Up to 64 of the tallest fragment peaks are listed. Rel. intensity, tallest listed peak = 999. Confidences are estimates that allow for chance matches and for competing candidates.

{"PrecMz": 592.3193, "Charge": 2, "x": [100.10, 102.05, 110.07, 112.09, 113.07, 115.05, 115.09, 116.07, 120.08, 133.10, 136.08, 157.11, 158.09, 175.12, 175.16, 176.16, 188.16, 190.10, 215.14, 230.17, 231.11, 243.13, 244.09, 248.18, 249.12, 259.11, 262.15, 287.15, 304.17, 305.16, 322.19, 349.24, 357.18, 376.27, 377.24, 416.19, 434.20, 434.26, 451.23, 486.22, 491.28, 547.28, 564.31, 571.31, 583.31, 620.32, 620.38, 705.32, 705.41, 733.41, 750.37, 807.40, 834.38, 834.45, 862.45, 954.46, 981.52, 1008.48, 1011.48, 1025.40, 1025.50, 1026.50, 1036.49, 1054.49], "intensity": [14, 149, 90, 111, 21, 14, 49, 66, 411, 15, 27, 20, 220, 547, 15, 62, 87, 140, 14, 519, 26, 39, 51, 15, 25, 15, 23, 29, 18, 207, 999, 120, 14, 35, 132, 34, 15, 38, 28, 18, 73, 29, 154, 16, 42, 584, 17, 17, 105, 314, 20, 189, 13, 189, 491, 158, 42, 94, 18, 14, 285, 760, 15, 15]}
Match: (+229.16)-FGGELEFR (prob. 99%)
Elemental formula: C52[13C]4H83N12[15N]O15 | Theoretical neutral mass: 1182.6236 Da | Error: +0.4 ppm | Backbone bonds with an ion: 7 of 7 | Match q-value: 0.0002 | Source protein: MACPF domain-containing protein (NEMVEDRAFT_v1g196264, A7RF42) | Neutral mass: 1182.624 Da | Stretches of unproven order: none
Marked peaks: y1 (175.12), y2 (322.19), y3 (451.23), y4 (564.31), y6 (750.37), y7 (807.40), b1 (377.24), b2 (434.26), b3 (491.28), b4 (620.32), b5 (733.41), b6 (862.45), y1-18 (157.11), y1-17 (158.09), y2-18 (304.17), y2-17 (305.16), y3-17 (434.20), y4-17 (547.28), a1 (349.24), a5 (705.41), a6 (834.45), precursor-18^2 (583.31), internal-GG (115.05), internal-EL-28 (215.14), internal-EL (243.13), internal-GGE (244.09), internal-GGEL (357.18), immonium E (102.05), immonium R-17 (112.09), immonium F (120.08), tag ion (230.17)

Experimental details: The sample was prepared from Nematostella vectensis. Conditions of this sample: material: decellularized mesoglea (extracellular matrix). enzyme=trypsin. These spectra were measured on Q Exactive.